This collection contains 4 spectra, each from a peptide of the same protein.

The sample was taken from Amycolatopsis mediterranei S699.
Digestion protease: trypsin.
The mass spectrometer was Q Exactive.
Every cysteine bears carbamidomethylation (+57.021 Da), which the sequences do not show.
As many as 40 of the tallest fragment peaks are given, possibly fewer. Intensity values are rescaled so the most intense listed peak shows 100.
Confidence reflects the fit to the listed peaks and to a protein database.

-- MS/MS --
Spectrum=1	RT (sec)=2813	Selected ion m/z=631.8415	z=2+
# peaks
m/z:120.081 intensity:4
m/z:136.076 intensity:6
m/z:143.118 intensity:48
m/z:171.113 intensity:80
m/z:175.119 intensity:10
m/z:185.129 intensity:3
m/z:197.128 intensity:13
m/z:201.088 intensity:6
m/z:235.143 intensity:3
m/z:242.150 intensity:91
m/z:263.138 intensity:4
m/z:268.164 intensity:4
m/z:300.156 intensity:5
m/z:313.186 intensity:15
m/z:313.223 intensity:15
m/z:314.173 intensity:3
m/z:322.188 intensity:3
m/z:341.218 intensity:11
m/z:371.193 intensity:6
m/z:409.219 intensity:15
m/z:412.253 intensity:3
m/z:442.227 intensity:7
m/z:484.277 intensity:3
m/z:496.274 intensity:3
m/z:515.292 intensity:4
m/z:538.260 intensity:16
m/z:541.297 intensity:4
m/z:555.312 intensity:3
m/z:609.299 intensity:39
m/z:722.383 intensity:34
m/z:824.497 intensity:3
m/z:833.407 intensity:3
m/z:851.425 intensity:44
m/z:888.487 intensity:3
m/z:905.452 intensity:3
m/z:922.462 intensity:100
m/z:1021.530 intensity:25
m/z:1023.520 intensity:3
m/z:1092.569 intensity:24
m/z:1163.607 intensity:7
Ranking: {"VAAVAEIAESFR": "99%"}
Fragment matches: 120.081 -> Imm-F | 143.118 -> a_2 | 171.113 -> b_2 | 175.119 -> y_1 | 185.129 -> internal IA | 201.088 -> internal AE | 242.150 -> b_3 | 300.156 -> internal VAE | 313.186 -> internal AAVA | 313.223 -> a_4 | 314.173 -> internal AEI | 322.188 -> y_2 | 341.218 -> b_4 | 371.193 -> internal AVAE | 409.219 -> y_3 | 412.253 -> b_5 | 538.260 -> y_4 | 541.297 -> b_6 | 609.299 -> y_5 | 722.383 -> y_6 | 833.407 -> y_7-H2O | 851.425 -> y_7 | 922.462 -> y_8 | 1021.530 -> y_9 | 1092.569 -> y_10 | 1163.607 -> y_11

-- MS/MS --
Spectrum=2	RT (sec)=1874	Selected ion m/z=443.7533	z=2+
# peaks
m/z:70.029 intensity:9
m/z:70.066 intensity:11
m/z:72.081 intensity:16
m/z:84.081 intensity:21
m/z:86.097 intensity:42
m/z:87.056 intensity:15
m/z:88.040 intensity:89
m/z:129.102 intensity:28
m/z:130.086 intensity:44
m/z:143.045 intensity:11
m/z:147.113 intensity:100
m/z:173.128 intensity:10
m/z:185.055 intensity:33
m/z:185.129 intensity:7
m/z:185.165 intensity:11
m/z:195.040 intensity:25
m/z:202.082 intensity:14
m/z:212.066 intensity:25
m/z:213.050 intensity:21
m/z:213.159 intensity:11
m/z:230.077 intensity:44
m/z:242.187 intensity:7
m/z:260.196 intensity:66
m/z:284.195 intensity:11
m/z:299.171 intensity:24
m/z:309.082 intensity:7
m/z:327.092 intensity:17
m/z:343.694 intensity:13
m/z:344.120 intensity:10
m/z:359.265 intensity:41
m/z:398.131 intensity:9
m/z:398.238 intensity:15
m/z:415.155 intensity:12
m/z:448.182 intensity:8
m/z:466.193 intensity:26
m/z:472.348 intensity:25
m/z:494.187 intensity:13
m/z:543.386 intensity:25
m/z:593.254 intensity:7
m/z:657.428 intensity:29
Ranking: {"DNNALVIK": "99%"}
Fragment matches: 72.081 -> Imm-V | 84.081 -> Imm-K-NH3 | 86.097 -> Imm-L/I | 87.056 -> Imm-N | 88.040 -> a_1 | 129.102 -> y_1-H2O | 130.086 -> y_1-NH3 | 147.113 -> y_1 | 185.129 -> internal AL | 185.165 -> internal LV-CO | 202.082 -> a_2 | 212.066 -> b_2-H2O | 213.050 -> b_2-NH3 | 213.159 -> internal LV | 230.077 -> b_2 | 242.187 -> y_2-H2O | 260.196 -> y_2 | 284.195 -> internal ALV | 299.171 -> internal NAL | 327.092 -> b_3-NH3 | 344.120 -> b_3 | 359.265 -> y_3 | 398.131 -> b_4-NH3 | 398.238 -> internal NALV | 415.155 -> b_4 | 472.348 -> y_4 | 543.386 -> y_5 | 657.428 -> y_6

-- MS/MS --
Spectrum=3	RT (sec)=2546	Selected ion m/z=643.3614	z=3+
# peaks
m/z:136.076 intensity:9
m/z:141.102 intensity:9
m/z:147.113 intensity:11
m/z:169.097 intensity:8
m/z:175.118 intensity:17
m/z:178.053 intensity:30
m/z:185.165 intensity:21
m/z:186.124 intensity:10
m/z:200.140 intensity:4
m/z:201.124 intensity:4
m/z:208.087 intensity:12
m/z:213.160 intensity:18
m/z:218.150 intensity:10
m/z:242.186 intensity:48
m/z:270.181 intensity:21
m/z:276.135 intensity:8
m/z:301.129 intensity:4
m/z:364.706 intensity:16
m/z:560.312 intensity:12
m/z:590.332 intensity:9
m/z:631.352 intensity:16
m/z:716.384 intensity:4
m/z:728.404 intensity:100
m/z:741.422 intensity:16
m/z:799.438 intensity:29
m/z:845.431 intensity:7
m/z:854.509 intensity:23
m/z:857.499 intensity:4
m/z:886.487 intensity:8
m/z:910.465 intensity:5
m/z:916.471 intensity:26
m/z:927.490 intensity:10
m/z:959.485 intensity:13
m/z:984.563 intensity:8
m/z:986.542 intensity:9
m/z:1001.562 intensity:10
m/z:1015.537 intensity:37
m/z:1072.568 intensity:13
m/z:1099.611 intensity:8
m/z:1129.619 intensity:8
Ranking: {"AKLSQAAALFQAPASQVAR": "99%"}
Fragment matches: 141.102 -> internal AP-CO | 169.097 -> internal AP | 175.118 -> y_1 | 200.140 -> b_2 | 201.124 -> internal LS | 242.186 -> internal KL | 276.135 -> internal FQ | 364.706 -> y_7++ | 560.312 -> y_5 | 631.352 -> y_6 | 728.404 -> y_7 | 741.422 -> b_8 | 799.438 -> y_8 | 854.509 -> b_9 | 910.465 -> y_9-NH3 | 927.490 -> y_9 | 984.563 -> b_10-NH3 | 1001.562 -> b_10 | 1129.619 -> b_11

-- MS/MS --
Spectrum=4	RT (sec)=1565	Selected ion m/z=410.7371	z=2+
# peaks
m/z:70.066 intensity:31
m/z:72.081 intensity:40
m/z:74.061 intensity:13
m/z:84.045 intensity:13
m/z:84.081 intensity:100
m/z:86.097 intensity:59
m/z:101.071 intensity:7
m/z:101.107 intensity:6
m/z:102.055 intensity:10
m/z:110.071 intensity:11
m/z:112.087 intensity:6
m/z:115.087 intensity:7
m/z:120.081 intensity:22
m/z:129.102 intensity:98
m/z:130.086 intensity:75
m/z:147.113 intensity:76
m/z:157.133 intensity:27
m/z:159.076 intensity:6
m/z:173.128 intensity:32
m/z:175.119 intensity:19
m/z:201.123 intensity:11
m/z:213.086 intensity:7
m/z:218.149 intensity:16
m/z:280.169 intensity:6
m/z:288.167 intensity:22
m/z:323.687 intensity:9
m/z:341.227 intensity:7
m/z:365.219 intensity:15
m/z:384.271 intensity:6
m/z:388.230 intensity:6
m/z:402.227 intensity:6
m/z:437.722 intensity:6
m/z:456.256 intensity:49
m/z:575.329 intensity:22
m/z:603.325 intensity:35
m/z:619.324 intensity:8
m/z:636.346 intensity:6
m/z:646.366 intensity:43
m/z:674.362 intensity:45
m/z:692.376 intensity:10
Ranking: {"AIRDFAK": "99%"}
Fragment matches: 84.081 -> Imm-K-NH3 | 86.097 -> Imm-L/I | 101.107 -> Imm-K | 112.087 -> Imm-R-NH3 | 120.081 -> Imm-F | 129.102 -> y_1-H2O | 130.086 -> y_1-NH3 | 147.113 -> y_1 | 157.133 -> a_2 | 201.123 -> y_2-NH3 | 218.149 -> y_2 | 341.227 -> b_3 | 365.219 -> y_3 | 402.227 -> p-NH3++ | 456.256 -> b_4 | 575.329 -> a_5 | 603.325 -> b_5 | 619.324 -> y_5-NH3 | 636.346 -> y_5 | 646.366 -> a_6 | 674.362 -> b_6

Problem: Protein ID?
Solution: Large ribosomal subunit protein uL10 (rplJ, A0A9R0U627).

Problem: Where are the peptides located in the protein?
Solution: VAAVAEIAESFR (7-18), AIRDFAK (92-98), DNNALVIK (99-106), AKLSQAAALFQAPASQVAR (142-160).

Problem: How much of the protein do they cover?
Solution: Coverage: 46 of 184 residues, 25%.